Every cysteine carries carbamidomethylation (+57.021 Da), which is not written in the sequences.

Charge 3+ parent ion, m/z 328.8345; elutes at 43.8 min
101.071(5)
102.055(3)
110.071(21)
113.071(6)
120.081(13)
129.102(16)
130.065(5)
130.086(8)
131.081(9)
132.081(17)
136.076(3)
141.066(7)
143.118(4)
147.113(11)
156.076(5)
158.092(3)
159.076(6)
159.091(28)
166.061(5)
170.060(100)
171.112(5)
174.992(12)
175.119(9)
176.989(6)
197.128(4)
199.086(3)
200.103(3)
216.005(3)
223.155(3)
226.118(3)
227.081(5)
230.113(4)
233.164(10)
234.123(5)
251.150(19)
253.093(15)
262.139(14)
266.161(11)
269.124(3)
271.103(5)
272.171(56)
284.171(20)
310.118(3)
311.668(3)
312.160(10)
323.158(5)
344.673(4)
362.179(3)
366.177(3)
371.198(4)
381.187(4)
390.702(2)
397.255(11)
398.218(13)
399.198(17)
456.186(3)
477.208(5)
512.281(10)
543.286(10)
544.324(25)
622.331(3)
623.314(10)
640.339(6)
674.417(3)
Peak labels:
* 147.113 = y1
* 262.139 = y2
* 399.198 = y3
* 200.103 = y3++
* 512.281 = y4
* 640.339 = y5
* 371.198 = y6++
* 362.179 = b6++
* 129.102 = y1-H2O
* 130.086 = y1-NH3
* 381.187 = y3-H2O
* 622.331 = y5-H2O
* 623.314 = y5-NH3
* 311.668 = y5-H2O++
* 312.160 = y5-NH3++
* 390.702 = y7-H2O++
* 456.186 = b4-NH3
* 323.158 = precursor-NH3+++
* 366.177 = internal-LHD
* 101.071 = Imm-Q
* 110.071 = Imm-H
* 159.091 = Imm-W
Match: WGTQLHDK
Confidence: confident
Other contenders: -
Theoretical neutral mass: 983.4825 Da | Share of listed intensity explained: 29% | Residues whose order the peaks leave open: W1-G2

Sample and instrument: Sample details: organism: microbial mat metagenome (Epsilon- and Gammaproteobacteria); material: filamentous microbial biofilm; setting: shallow-water marine gas vent, about 3 m depth; extract: total protein, Laemmli buffer and urea, in-gel trypsin digest; method: label-free nanoLC-MS/MS, C18, Q Exactive HF, data-dependent acquisition. Protein digestion was performed with trypsin.